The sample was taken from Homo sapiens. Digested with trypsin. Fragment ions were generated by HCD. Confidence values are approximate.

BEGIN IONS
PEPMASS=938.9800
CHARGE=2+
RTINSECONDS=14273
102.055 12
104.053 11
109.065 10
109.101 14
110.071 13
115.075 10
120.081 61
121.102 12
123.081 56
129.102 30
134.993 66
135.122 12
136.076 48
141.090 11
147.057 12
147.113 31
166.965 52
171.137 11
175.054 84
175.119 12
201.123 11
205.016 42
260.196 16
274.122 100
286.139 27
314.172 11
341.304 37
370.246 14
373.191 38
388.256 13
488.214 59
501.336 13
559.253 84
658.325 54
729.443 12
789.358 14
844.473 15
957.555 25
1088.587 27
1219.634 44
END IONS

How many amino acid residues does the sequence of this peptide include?
Residues: 16.

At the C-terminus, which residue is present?
Residue: lysine (K).

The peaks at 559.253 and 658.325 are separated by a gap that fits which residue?
The gap amounts to 99.072; the matching residue is valine (V) at residue mass 99.068.

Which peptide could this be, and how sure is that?
[Carbamyl]-MVVDAVMMLDDLLQLK - 0.99

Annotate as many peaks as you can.
274.122 b2+, 175.054 b1+, 559.253 b5+, 488.214 b4+, 658.325 b6+, 1219.634 y10+, 373.191 b3+, 147.113 y1+, 129.102 y1-H2O+, 286.139 internal VDA, 1088.587 y9+, 957.555 y8+, 260.196 y2+, 844.473 y7+, 789.358 b7+, 370.246 y3-H2O+, 501.336 y4+, 388.256 y3+, 729.443 y6+, 147.057 a1+, 104.053 immonium M, 314.172 internal VVD

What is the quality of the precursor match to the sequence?
The calculated m/z equals 938.9827; accordingly, the error equals -2.9 ppm.